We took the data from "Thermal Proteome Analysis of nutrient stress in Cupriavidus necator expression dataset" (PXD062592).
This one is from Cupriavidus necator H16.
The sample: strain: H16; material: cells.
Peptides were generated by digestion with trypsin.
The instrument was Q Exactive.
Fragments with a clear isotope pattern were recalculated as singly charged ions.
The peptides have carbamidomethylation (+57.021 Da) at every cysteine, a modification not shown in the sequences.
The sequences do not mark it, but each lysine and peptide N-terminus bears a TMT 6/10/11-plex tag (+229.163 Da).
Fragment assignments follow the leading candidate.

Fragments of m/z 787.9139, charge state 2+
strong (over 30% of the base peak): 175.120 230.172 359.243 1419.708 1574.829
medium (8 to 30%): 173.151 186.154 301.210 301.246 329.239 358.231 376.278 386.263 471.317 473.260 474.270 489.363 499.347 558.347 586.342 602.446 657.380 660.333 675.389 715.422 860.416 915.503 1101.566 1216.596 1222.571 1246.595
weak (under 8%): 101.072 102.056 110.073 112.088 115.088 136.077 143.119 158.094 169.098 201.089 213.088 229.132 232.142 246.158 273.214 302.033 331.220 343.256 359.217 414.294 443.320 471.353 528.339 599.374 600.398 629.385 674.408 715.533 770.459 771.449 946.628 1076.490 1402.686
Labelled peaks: y1 +R at 175.120; y2 +A at 246.158; y3 +I at 359.243; y4 +D at 474.270; y6 +AD at 660.333; y8 +AE at 860.416; y10 +TD at 1076.490; y12 +GL at 1246.595; b1 +V at 329.239; b2 +G at 386.263; b3 +L at 499.347; b4 +T at 600.398; b5 +D at 715.422; b7 +AE at 915.503; b9 +AD at 1101.566; b10 +D at 1216.596; y1-NH3 at 158.094; y2-NH3 at 229.132; a1 at 301.246; a3 at 471.353; precursor at 1574.829; imm. E at 102.056; imm. R-NH3 at 112.088; intact tag at 230.172
Proposed peptides: {"VGLTDAEADDIAR": "99%"}
Formula: C63[13C]4H112N17[15N]O25; Monoisotopic mass: 1573.8151 Da; Error: -1.1 ppm; Share of listed intensity explained: 60%; Bond coverage: 10 of 12; Taxon: Cupriavidus necator; Measured neutral mass: 1573.813 Da; Termini: one end was not made by the enzyme; Residues whose order the peaks leave open: A6-E7, A8-D9